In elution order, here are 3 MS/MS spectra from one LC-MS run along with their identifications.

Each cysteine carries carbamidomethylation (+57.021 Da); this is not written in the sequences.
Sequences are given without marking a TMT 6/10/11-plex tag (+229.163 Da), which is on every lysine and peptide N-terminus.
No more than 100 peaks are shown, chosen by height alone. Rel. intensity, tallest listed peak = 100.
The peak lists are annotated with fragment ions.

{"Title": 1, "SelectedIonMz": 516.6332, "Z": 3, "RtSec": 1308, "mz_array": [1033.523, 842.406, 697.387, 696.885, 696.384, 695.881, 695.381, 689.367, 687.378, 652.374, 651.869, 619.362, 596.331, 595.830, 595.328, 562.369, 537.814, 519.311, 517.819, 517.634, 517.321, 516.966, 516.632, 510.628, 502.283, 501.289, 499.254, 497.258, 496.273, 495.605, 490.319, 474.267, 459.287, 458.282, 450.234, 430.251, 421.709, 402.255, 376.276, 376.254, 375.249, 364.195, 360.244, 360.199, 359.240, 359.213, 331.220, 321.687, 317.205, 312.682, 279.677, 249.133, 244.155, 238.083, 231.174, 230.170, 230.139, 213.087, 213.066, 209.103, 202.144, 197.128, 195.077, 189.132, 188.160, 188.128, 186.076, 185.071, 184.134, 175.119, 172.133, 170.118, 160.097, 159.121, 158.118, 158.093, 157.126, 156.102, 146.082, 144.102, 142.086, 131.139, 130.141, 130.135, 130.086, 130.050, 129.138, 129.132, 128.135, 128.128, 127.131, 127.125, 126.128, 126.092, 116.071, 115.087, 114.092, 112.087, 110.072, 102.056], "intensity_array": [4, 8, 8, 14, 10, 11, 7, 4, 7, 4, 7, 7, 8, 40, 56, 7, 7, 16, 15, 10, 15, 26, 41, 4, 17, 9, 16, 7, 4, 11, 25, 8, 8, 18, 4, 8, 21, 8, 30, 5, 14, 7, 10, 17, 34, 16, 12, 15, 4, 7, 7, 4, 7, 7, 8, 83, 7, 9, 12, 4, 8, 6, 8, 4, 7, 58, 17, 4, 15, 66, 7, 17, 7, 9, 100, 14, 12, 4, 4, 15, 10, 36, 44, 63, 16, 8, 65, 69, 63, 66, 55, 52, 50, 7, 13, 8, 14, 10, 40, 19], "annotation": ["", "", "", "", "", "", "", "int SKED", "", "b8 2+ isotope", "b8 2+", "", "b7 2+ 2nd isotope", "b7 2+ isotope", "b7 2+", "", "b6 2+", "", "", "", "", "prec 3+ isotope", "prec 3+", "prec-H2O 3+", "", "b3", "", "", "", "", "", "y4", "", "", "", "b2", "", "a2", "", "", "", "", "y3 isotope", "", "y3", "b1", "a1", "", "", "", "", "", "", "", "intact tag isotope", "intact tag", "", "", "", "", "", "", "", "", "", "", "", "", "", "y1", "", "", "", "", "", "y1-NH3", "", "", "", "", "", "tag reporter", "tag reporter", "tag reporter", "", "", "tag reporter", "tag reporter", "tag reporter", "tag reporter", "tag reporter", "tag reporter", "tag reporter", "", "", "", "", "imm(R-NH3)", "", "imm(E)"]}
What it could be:
- EAASKEDLAR | very high
Bond coverage: 7 of 9; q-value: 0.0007; Organism: Mus musculus; Measured neutral mass: 1546.878 Da; Order not shown by the fragments: S4-E6

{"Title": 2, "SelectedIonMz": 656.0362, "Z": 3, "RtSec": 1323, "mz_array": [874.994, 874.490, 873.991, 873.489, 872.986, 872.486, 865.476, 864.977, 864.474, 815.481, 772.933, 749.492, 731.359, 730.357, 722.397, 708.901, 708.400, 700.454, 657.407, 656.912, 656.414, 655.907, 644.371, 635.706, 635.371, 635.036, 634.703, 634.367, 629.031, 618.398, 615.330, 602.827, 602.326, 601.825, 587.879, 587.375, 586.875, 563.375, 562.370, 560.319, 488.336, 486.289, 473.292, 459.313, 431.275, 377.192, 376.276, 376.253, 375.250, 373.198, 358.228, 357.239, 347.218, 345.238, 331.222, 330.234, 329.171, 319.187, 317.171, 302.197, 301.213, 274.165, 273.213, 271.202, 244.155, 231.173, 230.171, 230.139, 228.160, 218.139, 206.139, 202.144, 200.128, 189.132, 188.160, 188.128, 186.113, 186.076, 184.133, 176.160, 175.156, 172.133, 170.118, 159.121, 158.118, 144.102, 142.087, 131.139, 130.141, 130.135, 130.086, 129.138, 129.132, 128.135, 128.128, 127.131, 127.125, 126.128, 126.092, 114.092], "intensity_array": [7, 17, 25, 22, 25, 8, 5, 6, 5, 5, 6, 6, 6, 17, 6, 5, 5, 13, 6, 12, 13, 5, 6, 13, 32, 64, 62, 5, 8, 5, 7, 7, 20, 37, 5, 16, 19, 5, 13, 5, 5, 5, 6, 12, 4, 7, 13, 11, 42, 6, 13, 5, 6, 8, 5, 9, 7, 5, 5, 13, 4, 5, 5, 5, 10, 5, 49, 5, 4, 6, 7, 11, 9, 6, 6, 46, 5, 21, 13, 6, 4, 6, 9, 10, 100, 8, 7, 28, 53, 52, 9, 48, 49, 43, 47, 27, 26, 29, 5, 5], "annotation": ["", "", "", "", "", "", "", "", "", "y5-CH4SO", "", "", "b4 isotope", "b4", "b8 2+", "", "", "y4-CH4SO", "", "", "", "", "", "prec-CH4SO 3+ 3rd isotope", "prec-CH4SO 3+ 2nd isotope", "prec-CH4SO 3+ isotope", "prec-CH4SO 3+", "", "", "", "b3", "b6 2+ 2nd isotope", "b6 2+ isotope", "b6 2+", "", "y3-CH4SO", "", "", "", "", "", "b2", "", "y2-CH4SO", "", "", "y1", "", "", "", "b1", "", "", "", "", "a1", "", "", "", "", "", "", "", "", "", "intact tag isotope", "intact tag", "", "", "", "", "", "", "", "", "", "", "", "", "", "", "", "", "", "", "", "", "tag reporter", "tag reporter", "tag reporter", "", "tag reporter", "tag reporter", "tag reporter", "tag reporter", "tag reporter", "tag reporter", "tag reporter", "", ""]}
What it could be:
- QQEDKDIQM[Oxidation]K | high
Bond coverage: 7 of 9; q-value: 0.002; Organism: Mus musculus; Measured neutral mass: 1965.087 Da; Order not shown by the fragments: K5-D6, I7-Q8

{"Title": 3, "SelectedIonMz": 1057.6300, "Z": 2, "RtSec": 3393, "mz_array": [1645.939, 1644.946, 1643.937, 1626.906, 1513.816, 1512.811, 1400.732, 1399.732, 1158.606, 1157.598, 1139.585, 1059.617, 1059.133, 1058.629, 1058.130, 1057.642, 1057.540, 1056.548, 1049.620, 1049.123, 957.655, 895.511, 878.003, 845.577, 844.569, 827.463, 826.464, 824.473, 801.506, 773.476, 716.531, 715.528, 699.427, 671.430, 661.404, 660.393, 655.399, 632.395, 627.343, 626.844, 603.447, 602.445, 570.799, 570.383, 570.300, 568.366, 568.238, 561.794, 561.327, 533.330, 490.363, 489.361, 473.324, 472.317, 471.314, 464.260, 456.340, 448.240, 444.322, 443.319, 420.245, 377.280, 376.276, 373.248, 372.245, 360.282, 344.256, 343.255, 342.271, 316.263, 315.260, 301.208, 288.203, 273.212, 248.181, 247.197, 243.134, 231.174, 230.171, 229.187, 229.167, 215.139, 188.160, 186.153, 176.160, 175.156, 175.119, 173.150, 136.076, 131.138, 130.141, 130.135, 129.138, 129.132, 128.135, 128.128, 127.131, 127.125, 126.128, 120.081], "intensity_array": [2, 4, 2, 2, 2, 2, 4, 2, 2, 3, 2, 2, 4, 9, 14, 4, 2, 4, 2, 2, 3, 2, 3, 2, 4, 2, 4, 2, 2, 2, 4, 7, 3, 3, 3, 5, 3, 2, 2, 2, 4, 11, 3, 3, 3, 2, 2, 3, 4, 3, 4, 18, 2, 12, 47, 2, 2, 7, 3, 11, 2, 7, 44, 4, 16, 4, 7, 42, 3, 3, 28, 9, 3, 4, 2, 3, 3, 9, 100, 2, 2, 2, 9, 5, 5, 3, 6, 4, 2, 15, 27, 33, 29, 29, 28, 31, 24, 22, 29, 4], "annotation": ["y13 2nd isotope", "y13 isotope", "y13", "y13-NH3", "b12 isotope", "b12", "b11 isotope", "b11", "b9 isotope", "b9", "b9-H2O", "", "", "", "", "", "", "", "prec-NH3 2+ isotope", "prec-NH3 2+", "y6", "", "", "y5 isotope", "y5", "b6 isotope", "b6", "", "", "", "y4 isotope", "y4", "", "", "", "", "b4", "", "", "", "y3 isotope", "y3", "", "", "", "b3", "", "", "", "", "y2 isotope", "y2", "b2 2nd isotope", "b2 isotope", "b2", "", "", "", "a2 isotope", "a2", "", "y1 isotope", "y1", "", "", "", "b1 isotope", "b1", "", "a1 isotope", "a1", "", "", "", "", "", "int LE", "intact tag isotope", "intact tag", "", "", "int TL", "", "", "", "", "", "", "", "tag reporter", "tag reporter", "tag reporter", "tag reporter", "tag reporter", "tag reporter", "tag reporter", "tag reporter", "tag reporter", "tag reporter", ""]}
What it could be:
- IQPSGNTETLELLIK | very high
Bond coverage: 11 of 14; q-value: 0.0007; Organism: Mus musculus; Measured neutral mass: 2113.245 Da; Order not shown by the fragments: G5-N6, T7-T9

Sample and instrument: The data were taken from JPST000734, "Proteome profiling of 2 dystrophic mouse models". The sample is from Mus musculus. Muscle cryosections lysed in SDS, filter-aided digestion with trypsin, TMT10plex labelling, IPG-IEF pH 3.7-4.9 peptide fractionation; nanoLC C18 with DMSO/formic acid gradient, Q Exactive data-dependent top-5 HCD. Sample conditions: strain: C57BL/6 background; material: tibialis anterior muscle; health: mixed: healthy and Duchenne muscular dystrophy models; time: 16 weeks of age; multiplexed genotypes: wild type, mdx, mdx52 (3 mice each); fraction: IEF fraction 55. Digestion was done with trypsin. The instrument in this experiment was Q Exactive; ions were fragmented by HCD.